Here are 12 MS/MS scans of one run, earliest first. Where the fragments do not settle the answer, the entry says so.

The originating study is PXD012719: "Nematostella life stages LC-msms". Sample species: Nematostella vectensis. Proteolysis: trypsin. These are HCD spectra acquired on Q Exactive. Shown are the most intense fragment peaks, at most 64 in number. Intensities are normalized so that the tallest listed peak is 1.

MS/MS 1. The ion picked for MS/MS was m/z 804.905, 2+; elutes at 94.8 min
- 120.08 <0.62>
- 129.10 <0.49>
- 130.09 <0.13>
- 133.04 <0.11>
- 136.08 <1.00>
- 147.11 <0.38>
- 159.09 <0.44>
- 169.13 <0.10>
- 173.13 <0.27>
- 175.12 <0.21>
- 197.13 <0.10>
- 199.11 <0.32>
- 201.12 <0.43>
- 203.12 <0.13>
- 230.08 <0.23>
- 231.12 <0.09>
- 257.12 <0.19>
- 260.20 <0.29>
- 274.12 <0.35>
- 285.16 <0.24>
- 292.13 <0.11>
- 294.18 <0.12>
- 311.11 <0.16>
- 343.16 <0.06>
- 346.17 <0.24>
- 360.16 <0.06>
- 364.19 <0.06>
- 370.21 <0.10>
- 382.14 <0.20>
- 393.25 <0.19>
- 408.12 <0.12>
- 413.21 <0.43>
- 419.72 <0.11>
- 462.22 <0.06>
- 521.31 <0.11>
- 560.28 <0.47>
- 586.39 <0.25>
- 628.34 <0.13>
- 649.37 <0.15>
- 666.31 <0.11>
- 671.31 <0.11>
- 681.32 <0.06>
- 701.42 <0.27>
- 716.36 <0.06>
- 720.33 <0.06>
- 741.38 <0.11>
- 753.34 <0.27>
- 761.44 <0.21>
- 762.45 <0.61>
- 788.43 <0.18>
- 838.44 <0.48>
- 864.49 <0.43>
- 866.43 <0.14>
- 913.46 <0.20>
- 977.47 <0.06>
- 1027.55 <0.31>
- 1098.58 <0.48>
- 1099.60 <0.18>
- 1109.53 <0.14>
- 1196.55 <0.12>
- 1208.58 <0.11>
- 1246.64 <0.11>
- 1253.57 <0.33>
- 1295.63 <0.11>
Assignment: LSYM(ox)AYYN(deam)NLVLK
Assignment confidence: 95%
Elemental formula: C75H113N15O22S; Bonds covered: 9 of 12; Order not fixed by the main ion series: L1-S2, N9-V11
Marked peaks:
y1-H2O: 129.10
y1-NH3: 130.09
immonium Y: 136.08
y1: 147.11
a2: 173.13
b2: 201.12
y2: 260.20
int. N(deam)NL: 343.16
b3-H2O: 346.17
b3: 364.19
int. YM(ox)A: 382.14
y5: 586.39
b6-CH4SO: 681.32
y6: 701.42
y7: 864.49
y8: 1027.55
y9: 1098.58

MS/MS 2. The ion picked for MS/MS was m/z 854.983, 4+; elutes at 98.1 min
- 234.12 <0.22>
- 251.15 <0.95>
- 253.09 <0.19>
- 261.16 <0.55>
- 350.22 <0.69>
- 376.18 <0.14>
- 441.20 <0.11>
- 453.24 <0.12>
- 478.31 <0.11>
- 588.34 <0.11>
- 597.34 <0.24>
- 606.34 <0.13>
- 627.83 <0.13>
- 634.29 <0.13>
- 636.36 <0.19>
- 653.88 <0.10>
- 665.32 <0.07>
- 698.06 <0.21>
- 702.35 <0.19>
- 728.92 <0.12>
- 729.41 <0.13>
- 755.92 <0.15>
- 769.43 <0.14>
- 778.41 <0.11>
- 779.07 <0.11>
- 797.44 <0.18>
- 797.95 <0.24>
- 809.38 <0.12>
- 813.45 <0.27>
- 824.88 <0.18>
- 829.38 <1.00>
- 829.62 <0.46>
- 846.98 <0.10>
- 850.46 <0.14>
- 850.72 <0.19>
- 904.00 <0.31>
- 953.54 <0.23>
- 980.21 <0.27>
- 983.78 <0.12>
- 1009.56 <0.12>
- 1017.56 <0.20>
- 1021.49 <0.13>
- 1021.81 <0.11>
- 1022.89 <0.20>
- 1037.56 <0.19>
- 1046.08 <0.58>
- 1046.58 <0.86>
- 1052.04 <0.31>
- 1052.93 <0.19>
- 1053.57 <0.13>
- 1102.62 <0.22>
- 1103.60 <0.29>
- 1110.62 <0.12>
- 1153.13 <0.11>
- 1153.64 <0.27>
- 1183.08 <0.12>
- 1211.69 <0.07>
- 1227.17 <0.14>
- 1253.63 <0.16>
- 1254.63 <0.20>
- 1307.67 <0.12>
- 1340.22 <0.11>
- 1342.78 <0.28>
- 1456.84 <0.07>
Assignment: LHVKPSISTFTLGQVNVHNPFVRVGVLVDNK via the M+2 peak
Assignment confidence: 98%
Elemental formula: C156H252N44O42; Bonds covered: 16 of 30; Order not fixed by the main ion series: L1-H2, P5-F10, P20-V26, L27-V28, N30-K31
Marked peaks:
b2: 251.15
y2: 261.16
b3: 350.22
y3: 376.18
b4: 478.31
y5: 588.34
b11-H2O++: 597.34
b11++: 606.34
b12-H2O++: 653.88
y13++: 728.92
y13++ isotope: 729.41
y14++: 797.44
y14++ isotope: 797.95
y15++: 846.98
y16++: 904.00
y17++: 953.54
y18++: 1017.56
y19-NH3++: 1037.56
y19++: 1046.08
y19++ isotope: 1046.58
y20++: 1102.62
b10: 1110.62
y21++: 1153.13
y21++ isotope: 1153.64
b11: 1211.69
y12: 1342.78
y13: 1456.84

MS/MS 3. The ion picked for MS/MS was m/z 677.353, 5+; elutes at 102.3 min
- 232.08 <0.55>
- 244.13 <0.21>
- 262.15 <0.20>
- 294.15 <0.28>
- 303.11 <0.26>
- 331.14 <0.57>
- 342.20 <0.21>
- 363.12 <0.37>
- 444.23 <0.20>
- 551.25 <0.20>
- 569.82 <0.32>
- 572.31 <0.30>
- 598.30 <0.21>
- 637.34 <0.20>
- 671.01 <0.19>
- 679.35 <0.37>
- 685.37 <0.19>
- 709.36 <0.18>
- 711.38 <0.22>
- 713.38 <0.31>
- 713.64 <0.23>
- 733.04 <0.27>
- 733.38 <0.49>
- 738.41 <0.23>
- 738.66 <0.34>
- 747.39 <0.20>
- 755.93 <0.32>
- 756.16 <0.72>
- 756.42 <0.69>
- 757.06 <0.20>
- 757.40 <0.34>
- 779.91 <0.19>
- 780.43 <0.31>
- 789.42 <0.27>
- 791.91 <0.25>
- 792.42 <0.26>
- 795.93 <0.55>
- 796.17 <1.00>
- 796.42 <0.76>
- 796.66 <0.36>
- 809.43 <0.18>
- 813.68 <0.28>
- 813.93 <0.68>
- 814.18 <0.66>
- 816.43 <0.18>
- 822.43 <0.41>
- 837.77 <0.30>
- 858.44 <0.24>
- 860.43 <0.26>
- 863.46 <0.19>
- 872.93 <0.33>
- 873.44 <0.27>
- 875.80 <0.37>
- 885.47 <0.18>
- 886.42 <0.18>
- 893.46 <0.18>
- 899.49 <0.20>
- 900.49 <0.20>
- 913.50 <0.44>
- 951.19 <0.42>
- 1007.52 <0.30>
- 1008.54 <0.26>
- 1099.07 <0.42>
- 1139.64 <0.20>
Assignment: no peptide assigned

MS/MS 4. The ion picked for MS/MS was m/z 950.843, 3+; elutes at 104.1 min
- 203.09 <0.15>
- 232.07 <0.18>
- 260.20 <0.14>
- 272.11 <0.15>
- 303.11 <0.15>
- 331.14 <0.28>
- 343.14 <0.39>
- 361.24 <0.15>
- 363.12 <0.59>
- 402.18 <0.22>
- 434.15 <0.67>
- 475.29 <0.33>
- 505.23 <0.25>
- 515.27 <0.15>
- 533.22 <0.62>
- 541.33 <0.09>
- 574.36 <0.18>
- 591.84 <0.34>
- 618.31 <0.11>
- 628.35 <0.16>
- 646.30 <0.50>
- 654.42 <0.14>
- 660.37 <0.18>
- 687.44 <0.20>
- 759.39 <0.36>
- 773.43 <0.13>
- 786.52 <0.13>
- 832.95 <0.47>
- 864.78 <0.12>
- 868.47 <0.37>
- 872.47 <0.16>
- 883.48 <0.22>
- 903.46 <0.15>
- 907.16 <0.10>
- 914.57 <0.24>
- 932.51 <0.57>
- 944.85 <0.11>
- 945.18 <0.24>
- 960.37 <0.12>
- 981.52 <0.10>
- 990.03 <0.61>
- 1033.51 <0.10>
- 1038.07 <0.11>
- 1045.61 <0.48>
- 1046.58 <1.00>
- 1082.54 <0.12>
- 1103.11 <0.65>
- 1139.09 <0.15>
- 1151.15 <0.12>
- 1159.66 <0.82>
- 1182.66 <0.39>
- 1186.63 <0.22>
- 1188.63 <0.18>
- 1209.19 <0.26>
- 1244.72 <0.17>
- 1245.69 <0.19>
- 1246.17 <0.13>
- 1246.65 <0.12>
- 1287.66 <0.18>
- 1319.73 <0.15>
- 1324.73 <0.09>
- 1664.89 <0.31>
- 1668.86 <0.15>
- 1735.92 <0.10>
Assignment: not identified

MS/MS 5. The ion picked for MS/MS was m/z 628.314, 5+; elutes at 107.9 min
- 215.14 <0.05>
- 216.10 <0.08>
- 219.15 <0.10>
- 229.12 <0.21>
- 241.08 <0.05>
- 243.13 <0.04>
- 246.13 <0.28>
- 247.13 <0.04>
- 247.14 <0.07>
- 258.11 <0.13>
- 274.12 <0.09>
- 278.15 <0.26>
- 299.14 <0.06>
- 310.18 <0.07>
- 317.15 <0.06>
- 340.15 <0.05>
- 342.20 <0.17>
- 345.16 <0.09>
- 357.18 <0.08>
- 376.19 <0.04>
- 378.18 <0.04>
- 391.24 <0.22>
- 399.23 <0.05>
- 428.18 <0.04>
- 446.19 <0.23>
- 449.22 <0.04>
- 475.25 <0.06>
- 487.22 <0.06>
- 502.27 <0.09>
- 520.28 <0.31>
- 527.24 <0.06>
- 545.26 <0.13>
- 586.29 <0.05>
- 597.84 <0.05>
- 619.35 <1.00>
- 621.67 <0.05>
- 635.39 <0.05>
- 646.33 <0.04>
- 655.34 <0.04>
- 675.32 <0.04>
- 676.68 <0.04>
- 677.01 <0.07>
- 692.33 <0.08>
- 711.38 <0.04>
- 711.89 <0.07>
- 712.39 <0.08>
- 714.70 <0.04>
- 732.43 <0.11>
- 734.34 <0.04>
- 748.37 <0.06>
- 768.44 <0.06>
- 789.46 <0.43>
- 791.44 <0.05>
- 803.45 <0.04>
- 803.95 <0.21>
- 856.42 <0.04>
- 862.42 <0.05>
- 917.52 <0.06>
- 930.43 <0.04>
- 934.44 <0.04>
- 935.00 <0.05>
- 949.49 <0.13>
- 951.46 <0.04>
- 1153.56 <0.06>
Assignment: TSQEVFVMAPHSKDPSIQGFC(cam)GIVEIMK via the M+2 peak
Assignment confidence: 90%
Elemental formula: C138H219N35O42S3; Bonds covered: 11 of 27; Order not fixed by the main ion series: T1-Q3, V7-F20, M27-K28
Marked peaks:
int. EI-CO: 215.14
int. SQ: 216.10
int. VF-CO: 219.15
int. EV: 229.12
int. EI: 243.13
int. VF: 247.14
int. QE: 258.11
y2: 278.15
b3-H2O: 299.14
y5++: 310.18
b3: 317.15
int. IVE: 342.20
int. QEV: 357.18
int. EVF: 376.19
int. FVM: 378.18
y3: 391.24
int. GIVE: 399.23
b4-H2O: 428.18
b4: 446.19
int. FVMA: 449.22
y8++: 475.25
y4-H2O: 502.27
y4: 520.28
b5-H2O: 527.24
b5: 545.26
y5: 619.35
b6: 692.33
y6: 732.43
y7: 789.46
y8: 949.49

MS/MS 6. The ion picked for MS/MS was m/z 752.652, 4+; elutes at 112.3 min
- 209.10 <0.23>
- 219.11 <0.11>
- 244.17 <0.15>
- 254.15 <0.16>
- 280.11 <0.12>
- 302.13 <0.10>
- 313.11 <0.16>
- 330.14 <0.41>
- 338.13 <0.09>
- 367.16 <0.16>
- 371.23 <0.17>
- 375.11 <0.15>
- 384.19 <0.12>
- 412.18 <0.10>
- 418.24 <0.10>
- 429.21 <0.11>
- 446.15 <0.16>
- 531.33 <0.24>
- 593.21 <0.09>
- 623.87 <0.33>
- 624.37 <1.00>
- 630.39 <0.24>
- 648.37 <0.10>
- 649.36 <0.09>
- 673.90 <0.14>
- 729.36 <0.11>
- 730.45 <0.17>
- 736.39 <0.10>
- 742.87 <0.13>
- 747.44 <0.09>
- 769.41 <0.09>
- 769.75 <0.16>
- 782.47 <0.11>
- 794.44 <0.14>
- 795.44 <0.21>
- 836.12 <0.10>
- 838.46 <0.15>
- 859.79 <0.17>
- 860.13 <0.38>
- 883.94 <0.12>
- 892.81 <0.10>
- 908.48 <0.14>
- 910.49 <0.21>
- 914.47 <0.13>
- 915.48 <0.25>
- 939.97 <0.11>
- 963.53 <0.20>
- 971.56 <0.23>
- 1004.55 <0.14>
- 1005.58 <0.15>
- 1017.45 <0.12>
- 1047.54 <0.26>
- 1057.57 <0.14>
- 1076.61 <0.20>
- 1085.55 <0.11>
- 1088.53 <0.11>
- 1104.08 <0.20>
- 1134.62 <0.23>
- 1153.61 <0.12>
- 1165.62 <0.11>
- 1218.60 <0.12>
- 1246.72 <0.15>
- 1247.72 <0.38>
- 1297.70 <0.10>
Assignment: SNQVASLVISKLSYM(ox)AYYNNLVLKDR via the M+2 peak
Assignment confidence: 99%
Elemental formula: C134H217N35O41S; Bonds covered: 13 of 25; Order not fixed by the main ion series: S1-Q3, S6-L7, S10-K11, L12-A16, N19-L21, K24-R26
Marked peaks:
b3-NH3: 313.11
b3: 330.14
int. VASL: 371.23
b4-NH3: 412.18
y3: 418.24
b4: 429.21
y4: 531.33
y5: 630.39
y10++: 649.36
y18+++: 736.39
y19+++: 769.41
y19+++ isotope: 769.75
y21+++: 836.12
y22+++: 859.79
y22+++ isotope: 860.13
y23+++: 892.81
y15++: 939.97
y8: 971.56
y17++: 1047.54
y18++: 1104.08
y9: 1134.62
y19++: 1153.61
y10: 1297.70

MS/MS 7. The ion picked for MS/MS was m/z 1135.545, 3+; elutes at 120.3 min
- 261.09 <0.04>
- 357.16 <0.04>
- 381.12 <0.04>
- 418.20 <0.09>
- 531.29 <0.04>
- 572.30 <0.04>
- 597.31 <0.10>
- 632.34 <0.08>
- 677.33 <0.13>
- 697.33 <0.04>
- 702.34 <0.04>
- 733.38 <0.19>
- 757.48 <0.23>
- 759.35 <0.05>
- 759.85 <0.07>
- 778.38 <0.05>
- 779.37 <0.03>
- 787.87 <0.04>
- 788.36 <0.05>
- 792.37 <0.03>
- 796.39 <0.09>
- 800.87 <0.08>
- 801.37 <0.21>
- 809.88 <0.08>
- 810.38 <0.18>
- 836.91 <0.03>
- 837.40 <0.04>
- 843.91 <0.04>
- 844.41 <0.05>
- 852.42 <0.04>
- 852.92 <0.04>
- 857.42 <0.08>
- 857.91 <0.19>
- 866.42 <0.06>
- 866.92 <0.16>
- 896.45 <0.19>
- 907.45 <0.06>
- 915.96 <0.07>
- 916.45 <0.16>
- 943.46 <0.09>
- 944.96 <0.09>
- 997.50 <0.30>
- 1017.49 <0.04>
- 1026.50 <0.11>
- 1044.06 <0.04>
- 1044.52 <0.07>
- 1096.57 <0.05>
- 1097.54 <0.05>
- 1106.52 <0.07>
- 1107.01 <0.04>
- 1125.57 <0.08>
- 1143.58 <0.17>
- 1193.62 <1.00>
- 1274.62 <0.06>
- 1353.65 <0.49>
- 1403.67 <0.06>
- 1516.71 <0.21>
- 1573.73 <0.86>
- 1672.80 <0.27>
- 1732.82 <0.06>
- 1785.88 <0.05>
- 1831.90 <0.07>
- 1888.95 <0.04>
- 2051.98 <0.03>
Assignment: TKHENSVFTVMEN(deam)TLVGYC(cam)PVTYTTLNER
Assignment confidence: 95%
Elemental formula: C148H230N38O50S2; Bonds covered: 21 of 28; Order not fixed by the main ion series: T1-S6, N27-R29
Marked peaks:
int. ME: 261.09
int. C(cam)PV: 357.16
y3: 418.20
y4: 531.29
b10++: 572.30
y10++: 597.31
y5: 632.34
y11++: 677.33
b6: 697.33
b12++: 702.34
y6: 733.38
b13++: 759.85
b7-H2O: 778.38
b7-NH3: 779.37
b7: 796.39
b14-H2O++: 801.37
b14++: 810.38
y14++: 836.91
y14++ isotope: 837.40
b15-H2O++: 857.91
b15++: 866.92
y7: 896.45
b16-H2O++: 907.45
b16++: 916.45
b8: 943.46
b17++: 944.96
y8: 997.50
b18-H2O++: 1017.49
b18++: 1026.50
b9: 1044.52
y9: 1096.57
b19++: 1106.52
b10-H2O: 1125.57
b10: 1143.58
y10: 1193.62
b11: 1274.62
y11: 1353.65
b12: 1403.67
y12: 1516.71
y13: 1573.73
y14: 1672.80
b15: 1732.82
y15: 1785.88
b16: 1831.90
b18: 2051.98

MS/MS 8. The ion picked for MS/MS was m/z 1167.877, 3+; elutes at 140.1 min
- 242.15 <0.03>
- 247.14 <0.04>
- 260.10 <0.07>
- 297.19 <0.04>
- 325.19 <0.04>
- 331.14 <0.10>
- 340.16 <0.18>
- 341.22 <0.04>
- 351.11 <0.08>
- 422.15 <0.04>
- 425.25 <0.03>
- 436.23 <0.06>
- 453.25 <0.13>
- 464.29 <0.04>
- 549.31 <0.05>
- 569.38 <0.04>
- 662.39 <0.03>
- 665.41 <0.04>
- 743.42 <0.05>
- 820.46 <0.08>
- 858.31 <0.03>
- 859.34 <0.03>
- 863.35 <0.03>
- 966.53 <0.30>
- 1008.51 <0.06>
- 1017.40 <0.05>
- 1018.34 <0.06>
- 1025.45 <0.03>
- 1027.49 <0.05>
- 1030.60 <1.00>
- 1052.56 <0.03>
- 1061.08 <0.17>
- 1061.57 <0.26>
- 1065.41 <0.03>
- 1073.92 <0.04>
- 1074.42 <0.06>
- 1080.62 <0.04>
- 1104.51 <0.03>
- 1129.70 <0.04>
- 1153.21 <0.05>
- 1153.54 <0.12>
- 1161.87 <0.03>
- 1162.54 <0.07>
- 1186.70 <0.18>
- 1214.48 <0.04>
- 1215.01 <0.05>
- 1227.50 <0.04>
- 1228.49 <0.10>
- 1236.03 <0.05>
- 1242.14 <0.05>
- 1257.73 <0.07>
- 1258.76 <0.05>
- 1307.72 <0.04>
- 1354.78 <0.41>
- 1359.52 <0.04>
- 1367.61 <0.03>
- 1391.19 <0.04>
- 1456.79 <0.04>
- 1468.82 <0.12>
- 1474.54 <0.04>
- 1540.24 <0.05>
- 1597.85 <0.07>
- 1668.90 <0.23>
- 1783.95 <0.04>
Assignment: (fo)-FC(cam)APSDHC(cam)PIM(ox)DKDWENPAGVPISAILFGGR
Assignment confidence: 15%
Competing matches: FC(cam)APSDHC(cam)PIM(ox)DK(fo)DWENPAGVPISAILFGGR (10%); FC(cam)APS(fo)DHC(cam)PIM(ox)DKDWENPAGVPISAILFGGR (10%)
Marked peaks under the best match:
int. PAGV: 325.19
int. NPAG: 340.16
b7++: 422.15
y4: 436.23
y5: 549.31
y6: 662.39
y8: 820.46
b16++: 1017.40
y10: 1030.60
b17-H2O++: 1065.41
b17++: 1074.42
prec-H2O+++: 1161.87
y12: 1186.70
b21-H2O++: 1227.50
y13: 1257.73
y14: 1354.78
y15: 1468.82
y16: 1597.85
y17: 1783.95

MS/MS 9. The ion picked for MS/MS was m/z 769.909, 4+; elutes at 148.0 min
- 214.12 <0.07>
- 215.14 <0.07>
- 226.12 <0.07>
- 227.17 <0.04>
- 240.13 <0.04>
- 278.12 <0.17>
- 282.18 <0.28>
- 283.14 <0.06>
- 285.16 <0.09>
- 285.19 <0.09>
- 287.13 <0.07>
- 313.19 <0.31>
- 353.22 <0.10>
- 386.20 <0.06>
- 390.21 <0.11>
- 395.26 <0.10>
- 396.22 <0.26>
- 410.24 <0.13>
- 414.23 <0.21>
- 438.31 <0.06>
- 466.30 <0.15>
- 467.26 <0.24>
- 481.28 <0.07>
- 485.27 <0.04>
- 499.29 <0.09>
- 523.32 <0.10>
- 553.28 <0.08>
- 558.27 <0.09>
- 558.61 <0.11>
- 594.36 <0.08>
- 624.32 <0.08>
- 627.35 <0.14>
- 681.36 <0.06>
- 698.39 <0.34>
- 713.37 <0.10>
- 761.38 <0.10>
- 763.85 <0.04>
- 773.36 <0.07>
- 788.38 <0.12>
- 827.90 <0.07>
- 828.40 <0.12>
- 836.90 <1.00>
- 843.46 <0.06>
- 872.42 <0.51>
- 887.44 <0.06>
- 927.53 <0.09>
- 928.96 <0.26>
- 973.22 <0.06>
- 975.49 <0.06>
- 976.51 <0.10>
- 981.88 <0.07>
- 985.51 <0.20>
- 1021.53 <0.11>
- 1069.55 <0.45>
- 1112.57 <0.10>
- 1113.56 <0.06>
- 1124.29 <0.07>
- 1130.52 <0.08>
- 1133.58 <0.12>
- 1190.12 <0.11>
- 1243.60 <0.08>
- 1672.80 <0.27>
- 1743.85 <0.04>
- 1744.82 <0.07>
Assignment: (carb)-GVLTANVLGAPALLAPGQFMHTLHAYGWK
Assignment confidence: 85%
Elemental formula: C143H218N38O36S; Bonds covered: 18 of 28; Order not fixed by the main ion series: G1-L3, N6-V7, G9-A10, P11-A12, G17-F19, T22-L23, G27-K29
Marked peaks:
int. NV: 214.12
int. LT: 215.14
int. GAP: 226.12
int. LL: 227.17
int. APA: 240.13
int. PAL: 282.18
int. PGQ: 283.14
int. ANV: 285.16
a3: 285.19
int. TAN: 287.13
b3: 313.19
int. APAL: 353.22
int. TANV: 386.20
y3: 390.21
int. PALL: 395.26
b4-H2O: 396.22
b4: 414.23
int. PALLA: 466.30
b5-H2O: 467.26
b5: 485.27
y4: 553.28
y14+++: 558.27
y14+++ isotope: 558.61
y5: 624.32
b7-NH3: 681.36
b7: 698.39
y19+++: 713.37
y6: 761.38
y13++: 788.38
y14-H2O++: 827.90
y14-NH3++: 828.40
y14++: 836.90
y15++: 872.42
y16++: 928.96
y8: 975.49
y17-H2O++: 976.51
y17++: 985.51
y19++: 1069.55
y9: 1112.57
y21++: 1133.58
y22++: 1190.12
y10: 1243.60
y14: 1672.80
y15: 1743.85

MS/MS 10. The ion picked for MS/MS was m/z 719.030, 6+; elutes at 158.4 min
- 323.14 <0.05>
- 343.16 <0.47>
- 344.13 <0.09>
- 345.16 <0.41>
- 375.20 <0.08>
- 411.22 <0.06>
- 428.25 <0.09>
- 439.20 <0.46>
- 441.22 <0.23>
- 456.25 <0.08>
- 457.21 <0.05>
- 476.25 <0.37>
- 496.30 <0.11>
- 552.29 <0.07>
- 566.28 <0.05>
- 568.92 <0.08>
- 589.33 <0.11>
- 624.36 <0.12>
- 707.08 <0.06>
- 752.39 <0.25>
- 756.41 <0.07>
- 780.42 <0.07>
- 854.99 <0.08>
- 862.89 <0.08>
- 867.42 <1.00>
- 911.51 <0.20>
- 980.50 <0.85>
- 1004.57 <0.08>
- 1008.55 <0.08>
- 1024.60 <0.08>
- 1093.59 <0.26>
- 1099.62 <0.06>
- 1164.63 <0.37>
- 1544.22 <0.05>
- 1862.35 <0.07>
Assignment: LNDIPTPC(cam)RDQWGNGLMAMEDALALEKEILSSLQALHR via the M+3 peak
Assignment confidence: 40%
Competing matches: LNDIPTPC(cam)RDQWGN(deam)GLMAMEDALALEKEILSSLQALHR via the M+2 peak (20%)
Marked peaks under the best match:
b3: 343.16
a4: 428.25
b4: 456.25
y4: 496.30
y5: 624.36
y20+++: 756.41
b15++: 862.89
y8: 911.51
y9: 1024.60

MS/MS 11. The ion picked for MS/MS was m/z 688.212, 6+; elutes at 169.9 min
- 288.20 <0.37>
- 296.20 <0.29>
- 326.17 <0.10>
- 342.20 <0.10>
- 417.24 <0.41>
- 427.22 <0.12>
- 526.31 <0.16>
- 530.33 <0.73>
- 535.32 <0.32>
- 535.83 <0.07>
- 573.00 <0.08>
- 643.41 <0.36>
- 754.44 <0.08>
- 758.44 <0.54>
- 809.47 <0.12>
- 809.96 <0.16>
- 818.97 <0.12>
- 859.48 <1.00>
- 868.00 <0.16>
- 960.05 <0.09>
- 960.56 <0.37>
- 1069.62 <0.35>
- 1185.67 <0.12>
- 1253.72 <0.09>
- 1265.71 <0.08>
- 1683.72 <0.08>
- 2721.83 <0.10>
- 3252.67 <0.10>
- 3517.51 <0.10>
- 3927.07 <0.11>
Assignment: DLLEDKLANKIPVVSVIAIMGTTEESAVDPLTDILELR via the M+3 peak
Assignment confidence: 85%
Elemental formula: C182H310N44O61S; Bonds covered: 11 of 37; Order not fixed by the main ion series: D1-L3, E4-I11, P12-V16, I17-A18, I19-D29, P30-L31, L37-R38
Marked peaks:
y2: 288.20
int. PVV: 296.20
int. DPL: 326.17
b3: 342.20
y3: 417.24
int. DPLT: 427.22
y9-H2O++: 526.31
y4: 530.33
y9++: 535.32
y5: 643.41
y6: 758.44
b15-H2O++: 809.47
b15-NH3++: 809.96
y7: 859.48
b16++: 868.00
b18++: 960.05
b18++ isotope: 960.56
y9: 1069.62
b11: 1253.72
y11-H2O: 1265.71

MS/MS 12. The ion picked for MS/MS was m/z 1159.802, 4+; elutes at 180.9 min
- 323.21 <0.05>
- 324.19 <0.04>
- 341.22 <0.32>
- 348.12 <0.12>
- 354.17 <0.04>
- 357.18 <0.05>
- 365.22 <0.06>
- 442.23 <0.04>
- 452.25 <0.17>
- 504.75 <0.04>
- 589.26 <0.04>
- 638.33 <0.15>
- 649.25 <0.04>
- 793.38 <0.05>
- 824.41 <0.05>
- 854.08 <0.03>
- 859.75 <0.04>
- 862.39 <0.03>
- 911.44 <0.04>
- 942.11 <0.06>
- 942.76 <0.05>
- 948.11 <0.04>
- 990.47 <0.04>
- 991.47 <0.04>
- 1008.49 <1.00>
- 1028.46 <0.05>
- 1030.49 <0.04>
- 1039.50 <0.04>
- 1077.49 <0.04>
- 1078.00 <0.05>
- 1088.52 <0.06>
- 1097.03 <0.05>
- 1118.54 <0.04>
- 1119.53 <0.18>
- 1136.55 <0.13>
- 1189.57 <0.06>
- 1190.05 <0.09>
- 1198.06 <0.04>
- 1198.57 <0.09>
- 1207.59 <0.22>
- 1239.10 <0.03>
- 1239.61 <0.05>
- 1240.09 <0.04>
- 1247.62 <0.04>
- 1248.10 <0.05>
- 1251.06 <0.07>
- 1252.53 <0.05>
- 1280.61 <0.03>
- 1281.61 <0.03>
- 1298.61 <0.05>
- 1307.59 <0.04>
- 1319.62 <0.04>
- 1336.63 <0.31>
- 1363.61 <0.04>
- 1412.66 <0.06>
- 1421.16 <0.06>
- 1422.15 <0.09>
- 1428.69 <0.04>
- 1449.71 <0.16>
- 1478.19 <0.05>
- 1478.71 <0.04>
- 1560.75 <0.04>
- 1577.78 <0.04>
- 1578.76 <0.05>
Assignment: QLVPTMC(cam)GMPLNMHLISSMVSDVTM(cam)DLQIEAQPSWWSFAK
Assignment confidence: 10%
Competing matches: QLVPTMC(cam)GMPLNMH(cam)LISSMVSDVTMDLQIEAQPSWWSFAK (10%); QLVPTMC(cam)GMPLNMHLISSMVSD(cam)VTMDLQIEAQPSWWSFAK (5%); QLVPTMC(cam)GMPLNMHLISSMVSDVTMD(cam)LQIEAQPSWWSFAK (5%)
Marked peaks under the best match:
b3-H2O: 323.21
b3-NH3: 324.19
b3: 341.22
int. DLQ: 357.18
y3: 365.22
int. QIEA: 442.23
y4: 452.25
y8++: 504.75
y5: 638.33
y6: 824.41
y7: 911.44
y8-NH3: 991.47
y8: 1008.49
y18-H2O++: 1088.52
y9-H2O: 1118.54
y9-NH3: 1119.53
y9: 1136.55
y10-H2O: 1189.57
y20-NH3++: 1190.05
y20++: 1198.57
y10: 1207.59
y21-H2O++: 1239.10
y21-H2O++ isotope: 1239.61
y21++: 1248.10
y11: 1336.63
y12: 1449.71
y13-NH3: 1560.75
y13: 1577.78